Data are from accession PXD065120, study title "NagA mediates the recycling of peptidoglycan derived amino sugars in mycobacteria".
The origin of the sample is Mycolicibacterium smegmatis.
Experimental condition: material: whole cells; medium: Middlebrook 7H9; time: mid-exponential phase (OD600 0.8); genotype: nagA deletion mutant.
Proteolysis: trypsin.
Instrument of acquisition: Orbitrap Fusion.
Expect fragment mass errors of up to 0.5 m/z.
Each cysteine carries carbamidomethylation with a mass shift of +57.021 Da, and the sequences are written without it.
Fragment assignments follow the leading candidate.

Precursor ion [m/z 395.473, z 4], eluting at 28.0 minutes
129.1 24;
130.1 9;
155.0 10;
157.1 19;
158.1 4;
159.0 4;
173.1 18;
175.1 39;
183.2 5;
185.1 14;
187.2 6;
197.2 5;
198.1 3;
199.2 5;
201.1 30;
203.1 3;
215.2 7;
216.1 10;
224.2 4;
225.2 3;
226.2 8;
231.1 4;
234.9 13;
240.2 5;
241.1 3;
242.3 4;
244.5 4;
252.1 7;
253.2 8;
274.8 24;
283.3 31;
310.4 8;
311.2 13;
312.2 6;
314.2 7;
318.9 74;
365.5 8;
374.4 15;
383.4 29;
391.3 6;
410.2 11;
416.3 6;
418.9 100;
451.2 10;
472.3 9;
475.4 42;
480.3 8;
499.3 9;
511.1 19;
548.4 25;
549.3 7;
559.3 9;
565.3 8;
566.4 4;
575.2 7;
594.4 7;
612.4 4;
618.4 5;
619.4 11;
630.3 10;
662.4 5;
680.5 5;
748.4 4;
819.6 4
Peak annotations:
418.9  y7²⁺
318.9  y5²⁺
475.4  y8²⁺
175.1  y1
283.3  y4²⁺
383.4  y6²⁺
157.1  y1-H2O
511.1  y9²⁺
234.9  y3²⁺
311.2  b3-H2O
619.4  y5-NH3
451.2  y3-NH3
630.3  b6
216.1  b2
559.3  b5
472.3  b9²⁺
565.3  y4
575.2  y10²⁺
314.2  y2-NH3
618.4  y5-H2O
199.2  b2-NH3
612.4  b6-H2O
748.4  y6-NH3
Top candidate: SKLTEALAEAPHRR (0.99)
Backbone bonds with an ion: 10 of 13 | Protein's organism: Mycolicibacterium smegmatis | Measured neutral mass: 1577.863 Da | Residues whose order the peaks leave open: S1-K2, L3-T4, H12-R13